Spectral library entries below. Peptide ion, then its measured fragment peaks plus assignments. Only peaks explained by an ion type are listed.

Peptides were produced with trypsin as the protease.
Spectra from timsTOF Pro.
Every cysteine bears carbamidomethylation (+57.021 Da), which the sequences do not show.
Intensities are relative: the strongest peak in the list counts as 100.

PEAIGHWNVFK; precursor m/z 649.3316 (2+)
294.178 16 "y2"
298.142 8 "b3"
308.168 8 "IGH internal"
400.192 10 "WNV internal"
411.222 24 "b4"
444.223 11 "y7^2"
453.217 52 "b8^2"
494.235 13 "b9-NH3^2"
495.205 19 "GHWN internal"
502.747 17 "b9^2"
507.280 29 "y4"
536.289 39 "y9^2"
591.806 20 "y10-H2O^2"
600.802 18 "y10^2"
605.293 39 "b6"
693.375 9 "y5"
791.374 35 "b7"
870.411 10 "y7-NH3"
887.441 100 "y7"
905.412 54 "b8"
1000.533 18 "y8"
1004.487 27 "b9"
1071.569 54 "y9"
1200.628 8 "y10"
Confidence: 0.99